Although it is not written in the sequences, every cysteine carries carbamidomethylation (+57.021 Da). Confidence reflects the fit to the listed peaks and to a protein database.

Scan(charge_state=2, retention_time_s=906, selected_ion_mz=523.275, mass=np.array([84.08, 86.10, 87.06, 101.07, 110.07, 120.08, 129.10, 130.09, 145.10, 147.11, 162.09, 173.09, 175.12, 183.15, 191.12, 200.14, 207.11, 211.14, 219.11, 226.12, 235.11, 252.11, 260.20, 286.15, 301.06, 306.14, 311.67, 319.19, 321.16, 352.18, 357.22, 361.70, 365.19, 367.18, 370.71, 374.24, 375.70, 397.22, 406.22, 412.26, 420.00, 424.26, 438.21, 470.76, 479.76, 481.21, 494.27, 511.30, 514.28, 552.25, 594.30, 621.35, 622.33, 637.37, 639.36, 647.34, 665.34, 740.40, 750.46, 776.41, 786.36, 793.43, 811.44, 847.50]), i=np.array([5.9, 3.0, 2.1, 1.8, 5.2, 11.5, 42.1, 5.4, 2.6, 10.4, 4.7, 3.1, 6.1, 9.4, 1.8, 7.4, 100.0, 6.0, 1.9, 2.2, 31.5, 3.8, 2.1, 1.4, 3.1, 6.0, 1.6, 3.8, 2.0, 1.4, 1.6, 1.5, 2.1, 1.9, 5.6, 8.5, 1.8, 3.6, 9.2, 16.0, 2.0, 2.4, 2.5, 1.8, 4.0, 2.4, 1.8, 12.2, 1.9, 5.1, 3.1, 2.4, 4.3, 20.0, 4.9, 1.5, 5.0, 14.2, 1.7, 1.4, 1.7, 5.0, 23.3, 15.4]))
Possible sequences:
1) SFATQHNLK (prob. 99%)
Chemical formula: C46H72N14O14 | Calculated mass: 1044.5352 Da | Matched intensity: 73% | Bonds covered: 8 of 8 | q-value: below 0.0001 | Organism: Frankia alni | Precursor neutral mass: 1044.535 Da | Order not fixed by the main ion series: none
Identified fragments:
ion	m/z
imm K-17	84.08
imm L/I	86.10
imm N	87.06
imm Q	101.07
imm H	110.07
imm F	120.08
y1-18	129.10
y1-17	130.09
internal-AT-28	145.10
y1	147.11
internal-AT	173.09
internal-FA-28	191.12
a2	207.11
internal-FA	219.11
b2	235.11
internal-HN	252.11
y2	260.20
b3	306.14
y5-17^2	311.67
y3-17	357.22
y6-18^2	361.70
internal-HNL	365.19
y6^2	370.71
y3	374.24
y7-18^2	397.22
y7^2	406.22
internal-ATQH	438.21
y8-18^2	470.76
y8^2	479.76
internal-TQHN	481.21
y4-17	494.27
y4	511.30
y5-17	622.33
y5	639.36
y6	740.40
y7-18	793.43
y7	811.44

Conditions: The sample under study is from Frankia alni ACN14a. The sample: strain: ACN14a. Enzyme: trypsin. The mass spectrometer used for acquisition was Q Exactive.